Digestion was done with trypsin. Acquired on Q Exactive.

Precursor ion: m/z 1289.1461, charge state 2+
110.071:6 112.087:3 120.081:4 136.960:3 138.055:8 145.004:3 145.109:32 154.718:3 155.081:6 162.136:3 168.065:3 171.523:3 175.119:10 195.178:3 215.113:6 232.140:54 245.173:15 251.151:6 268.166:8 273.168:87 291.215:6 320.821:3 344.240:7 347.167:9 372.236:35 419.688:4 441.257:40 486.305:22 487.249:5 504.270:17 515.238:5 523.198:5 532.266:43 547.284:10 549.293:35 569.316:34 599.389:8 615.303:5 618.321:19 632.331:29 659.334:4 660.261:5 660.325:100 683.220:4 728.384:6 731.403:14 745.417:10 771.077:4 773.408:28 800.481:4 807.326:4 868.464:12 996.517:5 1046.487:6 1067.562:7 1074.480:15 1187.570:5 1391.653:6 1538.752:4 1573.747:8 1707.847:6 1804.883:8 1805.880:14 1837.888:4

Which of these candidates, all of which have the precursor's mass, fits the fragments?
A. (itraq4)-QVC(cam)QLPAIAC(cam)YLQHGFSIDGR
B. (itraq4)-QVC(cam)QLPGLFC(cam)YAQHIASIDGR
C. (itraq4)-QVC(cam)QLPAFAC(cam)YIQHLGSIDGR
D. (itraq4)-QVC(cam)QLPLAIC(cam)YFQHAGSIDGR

B; (itraq4)-QVC(cam)QLPGLFC(cam)YAQHIASIDGR. Matched fragment ions of the b and y series: 11 for A, 15 for B, 11 for C and 11 for D.

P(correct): 99%
Peak identities:
- 660.325: b4
- 273.168: b1
- 232.140: y2
- 532.266: b3
- 372.236: b2
- 145.109: whole tag
- 632.331: a4
- 773.408: b5
- 618.321: y6
- 504.270: a3
- 245.173: a1
- 731.403: y7
- 1805.880: y16 iso1
- 868.464: y8
- 175.119: y1
- 547.284: y5
- 745.417: a5
- 347.167: y3
- 1804.883: y16
- 268.166: internal-LPG
- 1067.562: y10
- 344.240: a2
- 110.071: immonium H
- 215.113: y2-NH3
- 155.081: internal-PG
- 251.151: internal-HI
- 523.198: internal-C(cam)YAQ
- 996.517: y9
- 515.238: b3-NH3
- 120.081: immonium F
- 112.087: immonium R-NH3